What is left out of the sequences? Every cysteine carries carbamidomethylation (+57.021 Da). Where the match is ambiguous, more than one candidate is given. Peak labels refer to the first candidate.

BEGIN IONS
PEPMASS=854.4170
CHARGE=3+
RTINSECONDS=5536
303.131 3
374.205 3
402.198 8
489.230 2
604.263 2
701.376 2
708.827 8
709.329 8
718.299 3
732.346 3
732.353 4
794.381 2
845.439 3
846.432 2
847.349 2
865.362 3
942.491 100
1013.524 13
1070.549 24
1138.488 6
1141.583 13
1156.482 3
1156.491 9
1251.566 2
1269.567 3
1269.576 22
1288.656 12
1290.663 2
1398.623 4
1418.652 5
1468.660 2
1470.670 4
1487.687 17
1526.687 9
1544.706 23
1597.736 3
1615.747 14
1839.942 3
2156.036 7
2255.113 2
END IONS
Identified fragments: 732.353 is y(6), 845.439 is y(7) +L, 303.131 is b(3) +STN, 402.198 is b(4) +V, 489.230 is b(5) +S, 604.263 is b(6) +N[Deamidated], 718.299 is b(7) +N, 865.362 is b(8) +F, 1156.491 is b(11) +GSF, 1269.576 is b(12) +L, 1487.687 is b(14) +FA, 1544.706 is b(15) +G, 1615.747 is b(16) +A, 847.349 is b(8)-H2O, 1138.488 is b(11)-H2O, 1251.566 is b(12)-H2O, 1398.623 is b(13)-H2O, 1470.670 is b(14)-NH3, 1526.687 is b(15)-H2O, 1597.736 is b(16)-H2O, 374.205 is a(4)
Best candidate: STNVSN[Deamidated]NFGSFLFAGATLDNDQIK (85%); else STNVSNN[Deamidated]FGSFLFAGATLDNDQIK (15%)
The fragments leave the site open.
Modifications: deamidation on N6
Intensity explained: 40%
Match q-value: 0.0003
From protein: Tail sheath (A0AB39AIR5)
Neutral mass: 2560.229 Da
Residues whose order the peaks leave open: S1-N3, G9-F11, F13-A14, D19-K24

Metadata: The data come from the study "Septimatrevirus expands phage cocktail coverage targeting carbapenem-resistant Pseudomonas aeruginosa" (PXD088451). Cleavage enzyme: trypsin. For these measurements the instrument was timsTOF HT.